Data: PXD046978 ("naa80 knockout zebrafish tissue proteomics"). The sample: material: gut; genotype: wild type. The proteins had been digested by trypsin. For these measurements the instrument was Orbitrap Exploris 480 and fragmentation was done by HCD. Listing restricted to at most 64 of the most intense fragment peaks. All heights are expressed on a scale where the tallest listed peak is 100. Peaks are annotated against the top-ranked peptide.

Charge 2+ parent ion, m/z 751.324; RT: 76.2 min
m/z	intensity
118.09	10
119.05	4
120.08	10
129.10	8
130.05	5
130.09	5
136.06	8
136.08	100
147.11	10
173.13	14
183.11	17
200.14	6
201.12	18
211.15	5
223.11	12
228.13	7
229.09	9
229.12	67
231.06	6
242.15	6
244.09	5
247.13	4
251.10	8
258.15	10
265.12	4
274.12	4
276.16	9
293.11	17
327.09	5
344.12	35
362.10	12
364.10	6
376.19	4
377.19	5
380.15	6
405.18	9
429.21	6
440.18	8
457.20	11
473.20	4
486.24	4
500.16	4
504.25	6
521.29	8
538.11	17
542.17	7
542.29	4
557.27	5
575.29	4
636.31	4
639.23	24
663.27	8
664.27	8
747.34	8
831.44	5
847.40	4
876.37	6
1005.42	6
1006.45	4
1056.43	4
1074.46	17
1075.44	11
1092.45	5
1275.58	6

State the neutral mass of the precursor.
The neutral mass is 1500.633 Da, from (m/z − 1.00728) × 2.

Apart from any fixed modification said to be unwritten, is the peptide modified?
Yes. Modification list: oxidation on M4.

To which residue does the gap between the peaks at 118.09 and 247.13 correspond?
Difference 129.04, in line with glutamate (E) (residue mass 129.04).

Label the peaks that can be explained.
118.09 -> y1; 247.13 -> y2; 201.12 -> b2; 258.15 -> b3; 405.18 -> b4; 504.25 -> b5; 575.29 -> b6; 747.34 -> b8; 876.37 -> b9; 1005.42 -> b10; 1092.45 -> b11; 229.12 -> y2-H2O; 183.11 -> b2-H2O; 486.24 -> b5-H2O; 557.27 -> b6-H2O; 1074.46 -> b11-H2O; 173.13 -> a2; 223.11 -> internal SY-CO; 228.13 -> internal VAG; 244.09 -> internal AGD; 251.10 -> internal SY; 265.12 -> internal YE-CO; 293.11 -> internal YE; 380.15 -> internal ESY; 136.08 -> imm(Y)

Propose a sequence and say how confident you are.
- TVGM(+15.99)VAGDEESYEV | high, 99%

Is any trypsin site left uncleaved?
Zero.

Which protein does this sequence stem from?
Creatine kinase U-type, mitochondrial (ckmt1, Q7ZUN7), residues 105 to 118; it is shared, with other genes numbering 2.

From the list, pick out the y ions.
y1 and y2.

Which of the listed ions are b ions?
b2, b3, b4, b5, b6, b8, b9, b10 and b11.